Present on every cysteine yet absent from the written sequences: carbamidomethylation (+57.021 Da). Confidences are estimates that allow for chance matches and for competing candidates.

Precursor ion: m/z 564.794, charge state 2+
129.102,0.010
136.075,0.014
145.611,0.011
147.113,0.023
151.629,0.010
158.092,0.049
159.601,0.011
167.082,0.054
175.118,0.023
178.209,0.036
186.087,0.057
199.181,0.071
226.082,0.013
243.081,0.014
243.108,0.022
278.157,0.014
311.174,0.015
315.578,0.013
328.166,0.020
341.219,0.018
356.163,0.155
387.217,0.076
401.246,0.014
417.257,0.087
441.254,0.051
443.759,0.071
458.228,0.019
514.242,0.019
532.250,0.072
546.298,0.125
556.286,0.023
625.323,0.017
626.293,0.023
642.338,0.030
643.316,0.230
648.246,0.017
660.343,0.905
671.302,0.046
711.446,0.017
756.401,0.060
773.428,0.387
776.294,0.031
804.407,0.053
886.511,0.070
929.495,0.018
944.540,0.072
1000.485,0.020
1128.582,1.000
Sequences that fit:
1. (-17.03)-QMLINENRK - firm, 99%
PTMs: cyclisation to pyroglutamate on the N-terminus; Formula: C47H81N15O15S; Monoisotopic mass: 1127.5757 Da; Backbone bonds with an ion: 6 of 8; Organism: Trichoplusia ni
Ion assignments: [(129.102, "y1-H2O"), (147.113, "y1"), (243.081, "b2"), (328.166, "a3"), (341.219, "internal LIN"), (356.163, "b3"), (387.217, "y6²⁺"), (417.257, "y3"), (443.759, "y7²⁺"), (546.298, "y4"), (556.286, "p-NH3²⁺"), (642.338, "y5-H2O"), (643.316, "y5-NH3"), (660.343, "y5"), (756.401, "y6-NH3"), (773.428, "y6"), (886.511, "y7"), (1128.582, "p")]

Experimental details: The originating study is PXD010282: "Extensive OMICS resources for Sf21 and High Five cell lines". The study covers Spodoptera frugiperda and Trichoplusia ni. Conditions of this sample: strain: High Five; material: cells; extract: tryptic peptides, high pH reversed-phase prefractionated; method: MaxQuant Andromeda peak list, HCD FTMS. Digest: trypsin. The software merged each recognised isotope cluster into one peak at charge 1.